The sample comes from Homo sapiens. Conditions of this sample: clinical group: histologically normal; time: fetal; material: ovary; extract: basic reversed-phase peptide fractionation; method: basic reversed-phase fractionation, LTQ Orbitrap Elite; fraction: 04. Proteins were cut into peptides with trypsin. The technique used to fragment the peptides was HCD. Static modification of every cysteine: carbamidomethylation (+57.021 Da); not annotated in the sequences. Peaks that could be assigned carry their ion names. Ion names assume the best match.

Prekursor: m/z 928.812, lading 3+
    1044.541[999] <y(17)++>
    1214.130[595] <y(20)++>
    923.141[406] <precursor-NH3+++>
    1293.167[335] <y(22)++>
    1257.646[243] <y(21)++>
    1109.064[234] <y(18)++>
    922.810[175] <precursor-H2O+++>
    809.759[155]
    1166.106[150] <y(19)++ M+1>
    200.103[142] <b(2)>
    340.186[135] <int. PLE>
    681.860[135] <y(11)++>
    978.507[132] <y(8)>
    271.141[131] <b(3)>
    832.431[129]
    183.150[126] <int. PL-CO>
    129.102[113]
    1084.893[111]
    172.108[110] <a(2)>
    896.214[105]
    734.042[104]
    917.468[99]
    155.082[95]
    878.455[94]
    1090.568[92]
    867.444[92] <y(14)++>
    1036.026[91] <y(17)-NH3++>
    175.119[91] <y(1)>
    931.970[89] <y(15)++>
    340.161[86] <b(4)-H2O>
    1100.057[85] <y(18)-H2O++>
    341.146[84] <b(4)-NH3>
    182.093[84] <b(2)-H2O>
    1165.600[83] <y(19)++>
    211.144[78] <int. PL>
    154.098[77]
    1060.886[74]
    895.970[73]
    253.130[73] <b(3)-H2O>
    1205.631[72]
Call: QAASPLEPKELEELRDKNESLTMR 90%
Bond coverage: 11 of 23
Source protein: Nuclear mitotic apparatus protein 1 (NUMA1, Q14980)
Residues: 268-291
Taxon: Homo sapiens
Observed mass: 2783.414 Da